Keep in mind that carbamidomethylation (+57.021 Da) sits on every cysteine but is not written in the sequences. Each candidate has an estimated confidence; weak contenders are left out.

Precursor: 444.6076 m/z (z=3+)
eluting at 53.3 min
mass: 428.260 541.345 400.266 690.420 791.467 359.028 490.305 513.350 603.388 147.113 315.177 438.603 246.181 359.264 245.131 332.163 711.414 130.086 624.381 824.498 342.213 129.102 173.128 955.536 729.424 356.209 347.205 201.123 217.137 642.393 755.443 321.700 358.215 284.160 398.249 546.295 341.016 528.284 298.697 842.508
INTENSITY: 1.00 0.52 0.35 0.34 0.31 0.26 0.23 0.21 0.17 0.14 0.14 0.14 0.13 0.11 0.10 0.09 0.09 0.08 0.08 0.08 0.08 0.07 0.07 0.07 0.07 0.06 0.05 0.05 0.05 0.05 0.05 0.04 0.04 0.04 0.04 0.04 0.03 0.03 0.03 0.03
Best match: RASLLTSLMLVK - 0.99
PTMs: none
Chemical formula: C59H110N16O16S
Bonds covered: 9 of 11
Protein match: Radial spoke head protein 9 homolog (RSPH9, Q9H1X1)
Position in protein: 25-36
Interpreted peaks:
129.102 y1-H2O
130.086 y1-NH3
147.113 y1
173.128 int(SL-CO)
201.123 int(SL)
217.137 int(LM-CO)
245.131 int(LM)
246.181 y2
315.177 b3
321.700 b6++
332.163 int(SLM)
356.209 b7-H2O++
358.215 int(LML)
359.264 y3
400.266 a4
428.260 b4
438.603 precursor-H2O+++
490.305 y4
513.350 a5
541.345 b5
603.388 y5
624.381 b6-H2O
642.393 b6
690.420 y6
711.414 b7-H2O
729.424 b7
791.467 y7
824.498 b8-H2O
842.508 b8
955.536 b9-H2O

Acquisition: Sample source (organism): Homo sapiens. Digestion was done with trypsin. Peptides were fragmented with HCD.